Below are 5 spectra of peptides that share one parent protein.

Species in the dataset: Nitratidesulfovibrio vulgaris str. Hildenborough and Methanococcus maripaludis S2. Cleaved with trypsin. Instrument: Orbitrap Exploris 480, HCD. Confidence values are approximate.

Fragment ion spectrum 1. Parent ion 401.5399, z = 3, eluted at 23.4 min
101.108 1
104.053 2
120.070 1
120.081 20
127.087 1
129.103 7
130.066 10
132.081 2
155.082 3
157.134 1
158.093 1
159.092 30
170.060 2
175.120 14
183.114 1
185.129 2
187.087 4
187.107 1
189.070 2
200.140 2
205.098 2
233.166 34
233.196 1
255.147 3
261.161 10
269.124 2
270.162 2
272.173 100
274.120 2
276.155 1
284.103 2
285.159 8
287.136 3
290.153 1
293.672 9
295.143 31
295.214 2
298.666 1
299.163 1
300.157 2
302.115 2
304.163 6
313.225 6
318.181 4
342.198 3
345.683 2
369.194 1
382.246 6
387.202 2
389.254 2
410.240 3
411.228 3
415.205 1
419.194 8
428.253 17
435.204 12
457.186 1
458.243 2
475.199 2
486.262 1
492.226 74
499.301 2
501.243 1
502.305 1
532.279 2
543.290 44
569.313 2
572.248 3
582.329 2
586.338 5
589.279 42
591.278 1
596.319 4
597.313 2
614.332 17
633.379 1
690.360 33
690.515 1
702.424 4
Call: KALDWPGMER
Reliability: 0.99
Other possibilities: none
Ions assigned: {"a1": 101.108, "M immonium": 104.053, "int(PG-CO)": 127.087, "int(PG)": 155.082, "int(AL-CO)": 157.134, "y1-NH3": 158.093, "W immonium": 159.092, "y1": 175.120, "b2-NH3": 183.114, "int(AL)": 185.129, "int(GM)": 189.070, "b2": 200.140, "int(DW-CO)": 274.120, "y2-NH3": 287.136, "y5(2+)": 295.143, "b3-H2O": 295.214, "b5-H2O(2+)": 298.666, "int(ALD)": 300.157, "int(DW)": 302.115, "y2": 304.163, "b3": 313.225, "b4-H2O": 410.240, "b4-NH3": 411.228, "b4": 428.253, "y3": 435.204, "y4-NH3": 475.199, "y4": 492.226, "y5-NH3": 572.248, "a5": 586.338, "y5": 589.279, "b5-H2O": 596.319, "b5": 614.332}
Likely also present: IFGVDPR, 2+, precursor 402.22. Ions: b2 261.161, y2 272.173, b3 318.181, y3 387.202, b5 532.279, y5 543.290, y6 690.360

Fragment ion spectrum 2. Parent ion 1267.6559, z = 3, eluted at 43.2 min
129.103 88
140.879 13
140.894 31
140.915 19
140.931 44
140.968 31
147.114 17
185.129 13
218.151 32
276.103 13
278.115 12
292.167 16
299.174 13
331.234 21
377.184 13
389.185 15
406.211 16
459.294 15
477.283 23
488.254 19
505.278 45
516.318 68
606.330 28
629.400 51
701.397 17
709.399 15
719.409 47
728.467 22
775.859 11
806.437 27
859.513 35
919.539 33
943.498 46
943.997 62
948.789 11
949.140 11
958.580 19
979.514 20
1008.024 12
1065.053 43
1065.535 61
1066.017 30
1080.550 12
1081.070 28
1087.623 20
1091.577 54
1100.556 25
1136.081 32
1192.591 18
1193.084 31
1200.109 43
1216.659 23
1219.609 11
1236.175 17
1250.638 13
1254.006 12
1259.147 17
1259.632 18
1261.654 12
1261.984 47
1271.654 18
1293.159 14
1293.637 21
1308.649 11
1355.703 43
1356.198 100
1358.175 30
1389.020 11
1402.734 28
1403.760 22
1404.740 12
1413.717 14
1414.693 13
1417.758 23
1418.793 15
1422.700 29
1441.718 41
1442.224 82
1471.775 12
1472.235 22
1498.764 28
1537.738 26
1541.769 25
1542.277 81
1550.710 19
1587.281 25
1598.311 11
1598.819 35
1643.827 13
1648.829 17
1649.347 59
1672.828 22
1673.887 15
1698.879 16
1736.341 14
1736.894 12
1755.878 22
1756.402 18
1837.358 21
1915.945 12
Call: KYNVTLSLGDGLRPGAGADAGDAAQWEEVMVLGQLAK
Reliability: 0.99
Other possibilities: none
Ions assigned: {"y1-H2O": 129.103, "y1": 147.114, "int(LA)": 185.129, "y2": 218.151, "int(YN)": 278.115, "b2": 292.167, "int(LGQ)": 299.174, "y3": 331.234, "int(YNV)": 377.184, "b3-NH3": 389.185, "b3": 406.211, "y4": 459.294, "a4": 477.283, "b4-NH3": 488.254, "b4": 505.278, "y5": 516.318, "b5": 606.330, "y6": 629.400, "b6-H2O": 701.397, "b13(2+)": 709.399, "b6": 719.409, "y7": 728.467, "b7": 806.437, "y8": 859.513, "b8": 919.539, "b19(2+)": 943.498, "b19(2+) 13C": 943.997, "y9": 958.580, "b22(2+)": 1065.053, "y10": 1087.623, "b10": 1091.577, "b23(2+)": 1100.556, "b24(2+)": 1136.081, "y24(2+)": 1192.591, "y24(2+) 13C": 1193.084, "b25(2+)": 1200.109, "y11": 1216.659, "precursor-NH3(3+)": 1261.984, "b26(2+)": 1293.159, "y27(2+)": 1355.703, "y27(2+) 13C": 1356.198, "y12": 1402.734, "y29(2+)": 1441.718, "y29(2+) 13C": 1442.224, "y31(2+)": 1541.769, "y31(2+) 13C": 1542.277, "y32(2+)": 1598.311, "y32(2+) 13C": 1598.819, "y33(2+)": 1648.829, "y18": 1915.945}

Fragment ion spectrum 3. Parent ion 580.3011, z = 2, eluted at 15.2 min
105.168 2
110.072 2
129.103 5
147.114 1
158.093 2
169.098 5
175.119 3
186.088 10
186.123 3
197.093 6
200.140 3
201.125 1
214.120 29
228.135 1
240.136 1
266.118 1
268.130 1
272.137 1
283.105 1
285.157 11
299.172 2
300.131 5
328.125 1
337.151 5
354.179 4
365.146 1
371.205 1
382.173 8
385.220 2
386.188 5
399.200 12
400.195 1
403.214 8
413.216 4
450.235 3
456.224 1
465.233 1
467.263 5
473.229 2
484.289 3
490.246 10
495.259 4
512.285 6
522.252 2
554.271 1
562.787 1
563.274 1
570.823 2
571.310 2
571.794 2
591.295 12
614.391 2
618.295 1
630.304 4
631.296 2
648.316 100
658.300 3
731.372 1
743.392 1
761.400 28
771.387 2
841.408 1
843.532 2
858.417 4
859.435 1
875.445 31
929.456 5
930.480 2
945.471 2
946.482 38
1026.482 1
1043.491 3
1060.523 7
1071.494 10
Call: VNANIGTSPMR
Reliability: 0.99
Other possibilities: none
Ions assigned: {"y1-NH3": 158.093, "y1": 175.119, "int(NA)": 186.088, "a2": 186.123, "b2-NH3": 197.093, "int(NI-CO)": 200.140, "b2": 214.120, "int(NI)": 228.135, "b3-NH3": 268.130, "b3": 285.157, "int(ANI)": 299.172, "int(NAN)": 300.131, "a4": 371.205, "b4-NH3": 382.173, "y3-NH3": 386.188, "b4": 399.200, "y3": 403.214, "int(NANI)": 413.216, "y9-NH3(2+)": 465.233, "a5": 484.289, "y4": 490.246, "b5-NH3": 495.259, "b5": 512.285, "y10-NH3(2+)": 522.252, "y5": 591.295, "y6-H2O": 630.304, "y6-NH3": 631.296, "y6": 648.316, "y7-H2O": 743.392, "y7": 761.400, "y8-NH3": 858.417, "y8": 875.445, "y9-NH3": 929.456, "y9": 946.482, "y10-NH3": 1043.491, "y10": 1060.523}

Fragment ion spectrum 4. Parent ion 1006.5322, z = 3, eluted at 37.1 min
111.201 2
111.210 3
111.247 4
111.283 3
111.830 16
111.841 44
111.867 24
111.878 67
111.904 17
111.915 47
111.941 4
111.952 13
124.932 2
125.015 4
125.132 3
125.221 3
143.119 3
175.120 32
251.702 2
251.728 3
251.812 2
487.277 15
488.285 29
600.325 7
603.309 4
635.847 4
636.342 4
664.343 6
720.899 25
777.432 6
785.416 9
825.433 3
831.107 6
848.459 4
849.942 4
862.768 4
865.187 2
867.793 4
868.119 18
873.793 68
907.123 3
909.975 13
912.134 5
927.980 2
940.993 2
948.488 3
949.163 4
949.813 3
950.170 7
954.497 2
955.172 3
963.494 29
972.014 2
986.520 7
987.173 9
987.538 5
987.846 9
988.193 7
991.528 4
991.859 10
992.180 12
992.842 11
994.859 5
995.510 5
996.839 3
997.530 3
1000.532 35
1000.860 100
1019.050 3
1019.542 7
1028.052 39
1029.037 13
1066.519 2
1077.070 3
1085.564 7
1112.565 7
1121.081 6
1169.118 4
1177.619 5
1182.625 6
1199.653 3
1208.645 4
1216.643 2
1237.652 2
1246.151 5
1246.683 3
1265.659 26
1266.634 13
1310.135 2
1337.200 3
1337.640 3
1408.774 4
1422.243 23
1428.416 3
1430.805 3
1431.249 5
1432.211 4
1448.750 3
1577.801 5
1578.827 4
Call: GLLDQHLADLSREEGLAPETIRDAIER
Reliability: 0.99
Other possibilities: none
Ions assigned: {"a2": 143.119, "y1": 175.120, "y8(2+)": 487.277, "y4": 488.285, "y10(2+)": 600.325, "y5": 603.309, "y11(2+)": 635.847, "b6": 664.343, "y13(2+)": 720.899, "b7": 777.432, "y14(2+)": 785.416, "b8": 848.459, "y15(2+)": 849.942, "b17(2+)": 909.975, "y24(3+)": 912.134, "y16(2+)": 927.980, "b9": 963.494, "precursor-H2O(3+)": 1000.532, "precursor-NH3(3+)": 1000.860, "y18-H2O(2+)": 1019.050, "y18-NH3(2+)": 1019.542, "y18(2+)": 1028.052, "y19(2+)": 1085.564, "y20-NH3(2+)": 1112.565, "y20(2+)": 1121.081, "y21-NH3(2+)": 1169.118, "y21(2+)": 1177.619, "y10-NH3": 1182.625, "y10": 1199.653, "y22-NH3(2+)": 1237.652, "y22(2+)": 1246.151, "b23(2+)": 1265.659, "b26(2+)": 1422.243, "b13": 1448.750, "b14": 1577.801}

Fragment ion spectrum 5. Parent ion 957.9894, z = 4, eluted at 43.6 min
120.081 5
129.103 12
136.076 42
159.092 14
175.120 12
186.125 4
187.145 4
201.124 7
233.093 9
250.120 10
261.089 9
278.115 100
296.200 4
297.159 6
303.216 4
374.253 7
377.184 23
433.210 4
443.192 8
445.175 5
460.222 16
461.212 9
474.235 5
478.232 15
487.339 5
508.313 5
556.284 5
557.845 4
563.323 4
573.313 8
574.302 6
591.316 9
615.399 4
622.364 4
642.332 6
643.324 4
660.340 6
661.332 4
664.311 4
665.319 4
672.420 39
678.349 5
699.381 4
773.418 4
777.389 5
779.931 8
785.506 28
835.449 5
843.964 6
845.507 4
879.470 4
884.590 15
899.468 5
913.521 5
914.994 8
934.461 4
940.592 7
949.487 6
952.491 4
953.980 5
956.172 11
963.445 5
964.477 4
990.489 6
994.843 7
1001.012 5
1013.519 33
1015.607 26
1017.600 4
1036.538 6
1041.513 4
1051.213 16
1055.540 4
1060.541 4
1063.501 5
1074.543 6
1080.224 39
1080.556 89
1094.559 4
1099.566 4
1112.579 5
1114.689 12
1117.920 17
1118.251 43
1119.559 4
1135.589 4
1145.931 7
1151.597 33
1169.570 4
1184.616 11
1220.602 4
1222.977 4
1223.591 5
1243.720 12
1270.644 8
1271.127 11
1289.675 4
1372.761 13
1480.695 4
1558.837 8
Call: YNVTLSLGDGLRPGAGADAGDAAQWEEVMVLGQLAKR
Reliability: 0.90
Other possibilities: none
Ions assigned: {"Y immonium": 136.076, "W immonium": 159.092, "y1": 175.120, "int(VT)": 201.124, "a2": 250.120, "b2-NH3": 261.089, "b2": 278.115, "y2": 303.216, "y3": 374.253, "b3": 377.184, "int(WEE)": 445.175, "b4-H2O": 460.222, "b4-NH3": 461.212, "b4": 478.232, "y4": 487.339, "y9(2+)": 508.313, "y10(2+)": 557.845, "a5": 563.323, "b5-H2O": 573.313, "b5-NH3": 574.302, "b5": 591.316, "y5": 615.399, "y11(2+)": 622.364, "b6-H2O": 660.340, "b6-NH3": 661.332, "y6": 672.420, "b6": 678.349, "b7-H2O": 773.418, "y13(2+)": 779.931, "y7": 785.506, "y14-NH3(2+)": 835.449, "y14(2+)": 843.964, "y15(2+)": 879.470, "y8": 884.590, "y26(3+)": 899.468, "y16(2+)": 914.994, "b20-H2O(2+)": 934.461, "y28(3+)": 956.172, "y18(2+)": 1001.012, "y30(3+)": 1013.519, "y9": 1015.607, "y19(2+)": 1036.538, "y31(3+)": 1051.213, "b23-NH3(2+)": 1063.501, "y32(3+)": 1080.224, "y32(3+) 13C": 1080.556, "y10": 1114.689, "y33(3+)": 1117.920, "y33(3+) 13C": 1118.251, "y34(3+)": 1151.597, "y35(3+)": 1184.616, "b25-NH3(2+)": 1220.602, "y11": 1243.720, "y25(2+)": 1270.644, "b12": 1289.675, "y12": 1372.761, "y13": 1558.837}

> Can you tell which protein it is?
Phosphomethylpyrimidine synthase (thiC, Q72C73, Nitratidesulfovibrio vulgaris).

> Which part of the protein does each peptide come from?
GLLDQHLADLSREEGLAPETIRDAIER (12-38), VNANIGTSPMR (65-75), KYNVTLSLGDGLRPGAGADAGDAAQWEEVMVLGQLAK (219-255), YNVTLSLGDGLRPGAGADAGDAAQWEEVMVLGQLAKR (220-256), KALDWPGMER (379-388).

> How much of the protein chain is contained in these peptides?
Out of 429 residues, 86; that is 20%.